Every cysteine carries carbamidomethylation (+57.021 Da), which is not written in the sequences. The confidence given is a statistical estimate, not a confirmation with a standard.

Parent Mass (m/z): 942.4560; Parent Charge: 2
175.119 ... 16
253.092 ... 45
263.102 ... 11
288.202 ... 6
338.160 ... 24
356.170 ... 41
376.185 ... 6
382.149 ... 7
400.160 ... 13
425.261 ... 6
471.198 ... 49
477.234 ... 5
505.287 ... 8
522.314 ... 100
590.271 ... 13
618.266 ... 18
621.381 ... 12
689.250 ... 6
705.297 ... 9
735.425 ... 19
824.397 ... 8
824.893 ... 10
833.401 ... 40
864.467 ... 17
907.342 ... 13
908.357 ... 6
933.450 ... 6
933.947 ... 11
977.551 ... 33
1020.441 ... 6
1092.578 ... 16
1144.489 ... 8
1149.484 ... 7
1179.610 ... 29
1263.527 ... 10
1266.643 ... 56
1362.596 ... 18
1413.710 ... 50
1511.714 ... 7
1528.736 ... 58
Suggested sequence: AFHDFSSDLENVPHLR
Match confidence: 99%
Elemental formula: C84H122N24O26
Calculated monoisotopic mass: 1882.8962 Da
Precursor mass error: +0.7 ppm
Matched intensity: 94%
Cleavages seen: 14 of 15
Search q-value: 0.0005
From protein: Prolargin (PRELP, P51888)
Protein positions: 338-353
Species: Homo sapiens
Observed mass: 1882.897 Da
Peaks accounted for:
175.119 ... 16 y1
253.092 ... 45 internal-HD
263.102 ... 11 internal-DF
288.202 ... 6 y2
338.160 ... 24 b3-H2O
356.170 ... 41 b3
376.185 ... 6 none
382.149 ... 7 none
400.160 ... 13 internal-FHD
425.261 ... 6 y3
471.198 ... 49 b4
477.234 ... 5 none
505.287 ... 8 y4-NH3
522.314 ... 100 y4
590.271 ... 13 a5
618.266 ... 18 b5
621.381 ... 12 y5
689.250 ... 6 none
705.297 ... 9 b6
735.425 ... 19 y6
824.397 ... 8 y14-H2O^2
824.893 ... 10 y14-NH3^2
833.401 ... 40 y14^2
864.467 ... 17 y7
907.342 ... 13 none
908.357 ... 6 none
933.450 ... 6 p-H2O^2
933.947 ... 11 p-NH3^2
977.551 ... 33 y8
1020.441 ... 6 b9
1092.578 ... 16 y9
1144.489 ... 8 none
1149.484 ... 7 b10
1179.610 ... 29 y10
1263.527 ... 10 b11
1266.643 ... 56 y11
1362.596 ... 18 b12
1413.710 ... 50 y12
1511.714 ... 7 y13-NH3
1528.736 ... 58 y13

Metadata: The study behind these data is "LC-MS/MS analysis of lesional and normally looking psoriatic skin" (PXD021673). Derived from Homo sapiens. Punch biopsies homogenised in liquid nitrogen, SDC lysis with TCEP/chloroacetamide, trypsin digestion, SDB-RPS StageTip cleanup; nano-LC on C18 column (55 min gradient), Q Exactive Plus DDA with HCD, label-free MaxQuant quantification. Sample conditions: material: healthy skin; clinical group: healthy volunteer. Cleavage enzyme: trypsin. MS2 fragmentation method: HCD.